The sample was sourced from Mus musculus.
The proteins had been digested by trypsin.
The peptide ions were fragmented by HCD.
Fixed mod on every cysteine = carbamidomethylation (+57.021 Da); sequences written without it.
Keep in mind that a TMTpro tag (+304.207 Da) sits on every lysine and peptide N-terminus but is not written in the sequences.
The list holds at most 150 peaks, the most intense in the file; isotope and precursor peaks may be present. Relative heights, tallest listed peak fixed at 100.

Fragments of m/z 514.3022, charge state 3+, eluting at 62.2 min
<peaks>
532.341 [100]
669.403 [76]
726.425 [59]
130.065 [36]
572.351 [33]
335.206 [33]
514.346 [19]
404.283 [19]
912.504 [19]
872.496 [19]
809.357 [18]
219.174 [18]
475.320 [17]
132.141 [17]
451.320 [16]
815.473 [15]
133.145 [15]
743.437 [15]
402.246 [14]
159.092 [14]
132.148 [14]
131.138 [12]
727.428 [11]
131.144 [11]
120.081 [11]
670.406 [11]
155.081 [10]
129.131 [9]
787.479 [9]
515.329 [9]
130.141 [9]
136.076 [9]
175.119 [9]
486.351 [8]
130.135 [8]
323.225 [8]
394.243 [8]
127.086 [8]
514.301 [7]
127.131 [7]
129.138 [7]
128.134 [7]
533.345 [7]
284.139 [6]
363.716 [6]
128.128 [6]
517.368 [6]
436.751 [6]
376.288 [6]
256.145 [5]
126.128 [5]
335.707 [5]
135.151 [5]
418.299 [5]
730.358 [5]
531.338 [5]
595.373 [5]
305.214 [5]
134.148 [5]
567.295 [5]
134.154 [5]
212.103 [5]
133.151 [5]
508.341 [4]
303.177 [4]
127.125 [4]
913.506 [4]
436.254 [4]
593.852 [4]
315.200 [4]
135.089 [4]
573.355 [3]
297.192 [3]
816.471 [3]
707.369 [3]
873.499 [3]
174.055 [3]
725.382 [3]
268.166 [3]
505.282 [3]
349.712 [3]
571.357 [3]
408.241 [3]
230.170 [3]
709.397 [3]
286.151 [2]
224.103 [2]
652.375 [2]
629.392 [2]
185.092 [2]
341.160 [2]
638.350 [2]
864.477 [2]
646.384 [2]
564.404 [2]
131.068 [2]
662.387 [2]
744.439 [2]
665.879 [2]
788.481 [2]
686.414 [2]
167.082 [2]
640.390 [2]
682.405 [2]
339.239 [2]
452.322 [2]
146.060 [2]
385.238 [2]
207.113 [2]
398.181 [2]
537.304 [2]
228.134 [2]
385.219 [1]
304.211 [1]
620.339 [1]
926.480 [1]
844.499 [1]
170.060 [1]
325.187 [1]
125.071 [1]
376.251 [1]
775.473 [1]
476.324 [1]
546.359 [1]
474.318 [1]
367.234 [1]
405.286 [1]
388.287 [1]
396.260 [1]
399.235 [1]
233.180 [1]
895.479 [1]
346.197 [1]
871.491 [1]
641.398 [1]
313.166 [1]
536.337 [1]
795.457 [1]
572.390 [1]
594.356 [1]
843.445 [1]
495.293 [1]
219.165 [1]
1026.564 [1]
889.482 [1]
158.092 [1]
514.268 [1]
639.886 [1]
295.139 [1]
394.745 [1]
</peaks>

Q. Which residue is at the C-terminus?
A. Arginine, R.

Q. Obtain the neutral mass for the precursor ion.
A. By the relation M = (m/z − 1.00728) × 3, M is 1539.885 Da.

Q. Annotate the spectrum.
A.
175.119	y(1)
303.177	y(2)
402.246	y(3)
572.351	y(5)
669.403	y(6)
335.206	y(6) 2+
726.425	y(7)
363.716	y(7) 2+
912.504	y(8)
505.282	y(9) 2+
404.283	b(1)
475.320	b(2)
532.341	b(3)
629.392	b(4)
815.473	b(5)
872.496	b(6)
1026.564	b(8)
158.092	y(1)-NH3
286.151	y(2)-NH3
385.219	y(3)-NH3
652.375	y(6)-NH3
709.397	y(7)-NH3
895.479	y(8)-NH3
376.288	a(1)
787.479	a(5)
844.499	a(6)
514.301	precursor 3+
127.086	int GP-CO
155.081	int GP
212.103	int GPG
228.134	int VQ
256.145	int PW-CO
268.166	int PGL
284.139	int PW
325.187	int GPGL
341.160	int GPW
367.234	int PGLV
398.181	int GPWG
495.293	int PGLVQ
159.092	immonium W
305.214	cleaved tag
126.128	reporter ion
127.125	reporter ion
127.131	reporter ion
128.128	reporter ion
128.134	reporter ion
129.131	reporter ion
129.138	reporter ion
130.135	reporter ion
130.141	reporter ion
131.138	reporter ion
131.144	reporter ion
132.141	reporter ion
132.148	reporter ion
133.145	reporter ion
133.151	reporter ion
134.148	reporter ion
134.154	reporter ion
135.151	reporter ion
335.707	y(6) 2+ M+1
405.286	b(1) M+1
476.324	b(2) M+1
533.345	b(3) M+1
573.355	y(5) M+1
670.406	y(6) M+1
727.428	y(7) M+1
788.481	a(5) M+1
816.471	b(5) M+1
873.499	b(6) M+1
913.506	y(8) M+1

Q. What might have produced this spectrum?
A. VAGPWGPGLVQR
How sure: firm

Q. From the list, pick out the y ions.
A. y1, y2, y3, y5, y6, y7, y8 and y9.

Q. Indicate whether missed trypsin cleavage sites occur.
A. No missed cleavages.

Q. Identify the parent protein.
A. (Lyso)-N-acylphosphatidylethanolamine lipase (Abhd4, Q8VD66), residues 209 to 220.